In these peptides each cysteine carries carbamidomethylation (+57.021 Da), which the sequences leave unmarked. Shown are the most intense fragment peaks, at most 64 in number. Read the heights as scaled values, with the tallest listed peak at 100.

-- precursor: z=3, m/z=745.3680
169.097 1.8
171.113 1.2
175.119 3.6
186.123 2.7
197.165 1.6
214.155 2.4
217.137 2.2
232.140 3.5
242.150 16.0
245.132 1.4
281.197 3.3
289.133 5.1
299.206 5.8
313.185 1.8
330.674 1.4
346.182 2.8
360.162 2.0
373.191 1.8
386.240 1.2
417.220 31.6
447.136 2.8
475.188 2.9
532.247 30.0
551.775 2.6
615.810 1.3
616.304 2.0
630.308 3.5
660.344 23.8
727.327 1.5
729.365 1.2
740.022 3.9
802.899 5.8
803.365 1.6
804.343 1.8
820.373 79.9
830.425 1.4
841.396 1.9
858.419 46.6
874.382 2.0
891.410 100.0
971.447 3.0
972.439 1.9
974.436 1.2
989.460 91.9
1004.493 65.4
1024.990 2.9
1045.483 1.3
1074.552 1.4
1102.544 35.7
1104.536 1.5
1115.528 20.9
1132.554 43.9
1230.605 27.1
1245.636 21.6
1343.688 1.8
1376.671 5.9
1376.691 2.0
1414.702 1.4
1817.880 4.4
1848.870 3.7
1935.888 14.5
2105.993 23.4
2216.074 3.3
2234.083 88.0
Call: KGLSEDDLMIQLACKDANGR
Certainty: confident, 99%
Competing matches: none in contention
PTMs: only the fixed ones
Theoretical neutral mass: 2233.0831 Da
Precursor error: -0.4 ppm
Explained intensity: 97%
Backbone bonds with an ion: 17 of 19
Observed mass: 2233.082 Da
Order not fixed by the main ion series: E5-D6, D7-L8
Interpreted peaks:
- 169.097: b2-NH3
- 171.113: int. GL
- 175.119: y1
- 186.123: b2
- 214.155: int. IQ-CO
- 217.137: int. LM-CO
- 232.140: y2
- 242.150: int. IQ
- 245.132: int. LM
- 281.197: b3-H2O
- 289.133: int. CK
- 299.206: b3
- 313.185: int. QLA
- 330.674: y6++
- 346.182: y3
- 373.191: int. MIQ
- 386.240: b4
- 417.220: y4
- 447.136: int. SEDD
- 475.188: int. DDLM
- 532.247: y5
- 551.775: b10++
- 615.810: b11++
- 630.308: b6
- 660.344: y6
- 727.327: b7-H2O
- 802.899: y14++
- 820.373: y7
- 830.425: a8
- 841.396: b8-NH3
- 858.419: b8
- 874.382: y8-NH3
- 891.410: y8
- 971.447: b9-H2O
- 972.439: b9-NH3
- 989.460: b9
- 1004.493: y9
- 1024.990: y18++
- 1074.552: a10
- 1102.544: b10
- 1115.528: y10-NH3
- 1132.554: y10
- 1230.605: b11
- 1245.636: y11
- 1343.688: b12
- 1376.671: y12
- 1817.880: b16
- 1848.870: y16
- 1935.888: y17
- 2105.993: y19
- 2234.083: parent

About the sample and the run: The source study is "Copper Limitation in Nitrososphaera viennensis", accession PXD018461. Organism: Nitrososphaera viennensis EN76. Recorded for this sample: strain: EN76; material: cells; treatment: copper limitation (TETA chelator); time: 13 days; extract: TRIzol protein extract. Protein digestion was performed with trypsin. The spectra were recorded on Q Exactive Plus. The software merged each recognised isotope cluster into one peak at charge 1.